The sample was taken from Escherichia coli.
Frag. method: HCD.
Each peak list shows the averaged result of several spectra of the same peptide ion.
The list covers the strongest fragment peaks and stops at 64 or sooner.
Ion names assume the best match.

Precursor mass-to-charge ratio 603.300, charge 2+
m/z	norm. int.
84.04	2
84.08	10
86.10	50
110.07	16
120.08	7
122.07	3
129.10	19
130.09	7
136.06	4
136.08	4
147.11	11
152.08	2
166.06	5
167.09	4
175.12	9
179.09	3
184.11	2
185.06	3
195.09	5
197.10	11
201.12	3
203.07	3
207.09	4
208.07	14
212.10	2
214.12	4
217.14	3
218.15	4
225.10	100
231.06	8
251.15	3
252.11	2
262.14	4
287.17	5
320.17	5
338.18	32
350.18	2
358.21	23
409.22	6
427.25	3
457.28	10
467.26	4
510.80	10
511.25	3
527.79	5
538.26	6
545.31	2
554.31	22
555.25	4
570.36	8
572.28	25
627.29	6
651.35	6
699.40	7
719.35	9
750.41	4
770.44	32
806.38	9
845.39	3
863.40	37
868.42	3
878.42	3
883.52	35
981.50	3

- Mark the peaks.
  147.11: y1, 218.15: y2, 555.25: y5, 868.42: y8, 981.50: y9, 225.10: b2, 338.18: b3, 409.22: b4, 538.26: b5, 651.35: b6, 750.41: b7, 129.10: y1-H2O, 130.09: y1-NH3, 201.12: y2-NH3, 287.17: y3-H3PO4, 358.21: y4-H3PO4, 457.28: y5-H3PO4, 570.36: y6-H3PO4, 699.40: y7-H3PO4, 770.44: y8-H3PO4, 883.52: y9-H3PO4, 510.80: y10-H3PO4++, 207.09: b2-H2O, 320.17: b3-H2O, 197.10: a2, 554.31: precursor-H3PO4++, 251.15: int(HL), 427.25: int(LAEL), 84.04: imm. E-H2O, 84.08: imm. K-NH3, 86.10: imm. L/I, 110.07: imm. H

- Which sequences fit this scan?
  #1 SHLAELVAS[+79.9663]AK (prob. 99%)

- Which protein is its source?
  Phenylalanine--tRNA ligase alpha subunit (pheS, P08312), residues 2 to 12.

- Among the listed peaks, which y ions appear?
  y1, y2, y5, y8 and y9.

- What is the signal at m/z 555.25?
  Ion: y5. m/z: 555.25. Corresponds to the last 5 residues (VASAK), charge 1+.